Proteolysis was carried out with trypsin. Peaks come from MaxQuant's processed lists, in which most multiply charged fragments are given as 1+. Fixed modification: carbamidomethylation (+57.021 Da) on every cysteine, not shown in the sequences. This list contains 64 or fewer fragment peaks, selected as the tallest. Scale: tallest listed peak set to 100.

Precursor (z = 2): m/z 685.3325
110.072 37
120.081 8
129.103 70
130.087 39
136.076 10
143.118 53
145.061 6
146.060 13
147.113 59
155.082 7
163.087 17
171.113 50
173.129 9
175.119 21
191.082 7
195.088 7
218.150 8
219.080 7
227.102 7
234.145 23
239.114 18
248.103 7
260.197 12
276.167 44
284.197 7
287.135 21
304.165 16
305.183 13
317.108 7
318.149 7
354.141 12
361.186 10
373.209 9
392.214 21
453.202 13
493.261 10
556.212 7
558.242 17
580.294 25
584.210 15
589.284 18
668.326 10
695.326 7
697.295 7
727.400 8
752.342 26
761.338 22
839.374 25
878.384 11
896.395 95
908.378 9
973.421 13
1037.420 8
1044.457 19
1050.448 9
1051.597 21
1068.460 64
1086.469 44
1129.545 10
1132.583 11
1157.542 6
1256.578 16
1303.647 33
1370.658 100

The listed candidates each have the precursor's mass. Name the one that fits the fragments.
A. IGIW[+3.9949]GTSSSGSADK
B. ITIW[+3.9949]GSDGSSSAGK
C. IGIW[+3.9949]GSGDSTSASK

Chosen: C (IGIW[+3.9949]GSGDSTSASK). Matched b and y ion counts: 7 for A, 2 for B and 14 for C.

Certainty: 90%
Peak assignments: [(129.103, "y1-18"), (130.087, "y1-17"), (143.118, "a2"), (145.061, "int. GS"), (147.113, "y1"), (171.113, "b2"), (234.145, "y2"), (248.103, "int. W[+3.9949]G"), (284.197, "b3"), (304.165, "int. IW[+3.9949]"), (305.183, "y3"), (317.108, "int. GSGD"), (361.186, "int. GIW[+3.9949]"), (392.214, "y4"), (493.261, "y5"), (580.294, "y6"), (695.326, "y7"), (752.342, "y8"), (839.374, "y9"), (878.384, "y10-18"), (896.395, "y10"), (1068.460, "y11-18"), (1086.469, "y11"), (1256.578, "y13")]